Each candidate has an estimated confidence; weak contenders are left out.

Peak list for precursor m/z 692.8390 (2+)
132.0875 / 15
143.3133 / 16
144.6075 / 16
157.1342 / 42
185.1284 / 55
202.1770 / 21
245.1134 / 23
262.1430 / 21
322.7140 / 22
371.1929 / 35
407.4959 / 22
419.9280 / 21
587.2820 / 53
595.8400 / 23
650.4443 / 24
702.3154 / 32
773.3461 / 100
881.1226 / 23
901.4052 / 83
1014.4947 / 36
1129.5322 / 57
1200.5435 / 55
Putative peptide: ALADLQADARDPE
Reliability: 99%
Other contenders: none in contention
Molecular formula: C57H93N17O23
Theoretical neutral mass: 1383.6630 Da
Organism: Ferrimicrobium acidiphilum
Observed mass: 1383.663 Da
Termini: one end was not made by the enzyme
Order taken from the database: A1-L2, A9-D11, P12-E13
Peak identities:
ion	m/z
a2	157.13
b2	185.13
y2	245.11
b4	371.19
y5	587.28
y6	702.32
y7	773.35
y8	901.41
y9	1014.49
y10	1129.53
y11	1200.54

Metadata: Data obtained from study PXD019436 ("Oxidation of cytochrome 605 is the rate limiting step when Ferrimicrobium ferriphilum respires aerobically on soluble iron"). The origin of the sample is Ferrimicrobium acidiphilum DSM 19497. Experimental condition: strain: DSM 19497; material: cells. The digesting enzyme was trypsin. Run on Orbitrap Fusion, fragmented with HCD.